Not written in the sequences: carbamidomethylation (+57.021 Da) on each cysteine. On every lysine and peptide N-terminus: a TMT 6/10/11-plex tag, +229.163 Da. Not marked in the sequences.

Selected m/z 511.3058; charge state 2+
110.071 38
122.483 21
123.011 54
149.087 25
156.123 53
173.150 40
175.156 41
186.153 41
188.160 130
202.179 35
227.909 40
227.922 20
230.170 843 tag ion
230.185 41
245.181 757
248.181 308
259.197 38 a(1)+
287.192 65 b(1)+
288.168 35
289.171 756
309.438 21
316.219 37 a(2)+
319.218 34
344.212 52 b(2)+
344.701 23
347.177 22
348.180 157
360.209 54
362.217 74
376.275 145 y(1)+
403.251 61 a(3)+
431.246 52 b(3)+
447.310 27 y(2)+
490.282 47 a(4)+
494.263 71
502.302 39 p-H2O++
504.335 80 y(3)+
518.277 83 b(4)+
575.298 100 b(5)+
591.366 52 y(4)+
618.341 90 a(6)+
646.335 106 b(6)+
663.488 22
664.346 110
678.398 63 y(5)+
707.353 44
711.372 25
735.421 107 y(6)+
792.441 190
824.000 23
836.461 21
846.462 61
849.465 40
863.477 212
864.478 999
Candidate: GGSSGAK - 99%
Modified residues: only the fixed ones; Theoretical neutral mass: 1020.5970 Da; Precursor error: +0.1 ppm; Bond coverage: 6 of 6; Protein: Large ribosomal subunit protein uL14 (RPL23, P62829); Species: Homo sapiens; Measured neutral mass: 1020.597 Da; Residues the ladder does not order: none

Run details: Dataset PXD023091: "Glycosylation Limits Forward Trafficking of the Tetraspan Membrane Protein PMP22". In terms of species, the sample is from Homo sapiens. Experimental condition: strain: HEK293; material: cell lysate; treatment: anti-myc co-immunoprecipitation (PMP22 bait); extract: anti-myc immunoprecipitate; method: TMT 6-plex, MudPIT LC-MS/MS. The protease used was trypsin. Peptide fragmentation: HCD.